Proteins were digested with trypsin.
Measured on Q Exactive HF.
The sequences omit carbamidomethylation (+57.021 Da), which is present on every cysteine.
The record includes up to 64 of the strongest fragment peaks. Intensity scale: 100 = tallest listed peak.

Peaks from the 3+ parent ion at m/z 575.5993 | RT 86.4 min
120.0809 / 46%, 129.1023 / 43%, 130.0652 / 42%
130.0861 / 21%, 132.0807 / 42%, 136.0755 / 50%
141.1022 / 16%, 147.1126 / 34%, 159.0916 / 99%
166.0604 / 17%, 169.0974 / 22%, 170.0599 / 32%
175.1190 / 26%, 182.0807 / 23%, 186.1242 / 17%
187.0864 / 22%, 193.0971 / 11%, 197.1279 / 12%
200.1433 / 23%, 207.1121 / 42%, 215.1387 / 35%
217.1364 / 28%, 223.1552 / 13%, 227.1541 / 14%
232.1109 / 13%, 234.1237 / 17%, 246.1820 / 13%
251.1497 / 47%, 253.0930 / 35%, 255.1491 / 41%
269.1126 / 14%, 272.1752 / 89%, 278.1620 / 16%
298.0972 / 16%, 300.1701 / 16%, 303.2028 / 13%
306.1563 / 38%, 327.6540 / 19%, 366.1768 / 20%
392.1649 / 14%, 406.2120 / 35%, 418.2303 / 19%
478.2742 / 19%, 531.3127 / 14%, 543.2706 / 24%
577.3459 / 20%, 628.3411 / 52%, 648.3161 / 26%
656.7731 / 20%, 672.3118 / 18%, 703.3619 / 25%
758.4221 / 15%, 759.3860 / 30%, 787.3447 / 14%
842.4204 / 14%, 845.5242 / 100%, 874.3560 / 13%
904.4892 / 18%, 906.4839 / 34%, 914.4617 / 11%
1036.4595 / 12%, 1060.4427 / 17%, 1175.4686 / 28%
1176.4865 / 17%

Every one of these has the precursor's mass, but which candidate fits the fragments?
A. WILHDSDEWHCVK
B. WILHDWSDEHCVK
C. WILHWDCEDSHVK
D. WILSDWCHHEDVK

WILHDWSDEHCVK, labeled B.

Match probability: 0.99
Ion assignments:
147.1126: y1
246.1820: y2
406.2120: y3
543.2706: y4
672.3118: y5
787.3447: y6
1060.4427: y8
1175.4686: y9
656.7731: y10 2+
300.1701: b2
129.1023: y1-H2O
130.0861: y1-NH3
327.6540: y5-H2O 2+
272.1752: a2
366.1768: int. LHD
159.0916: W immonium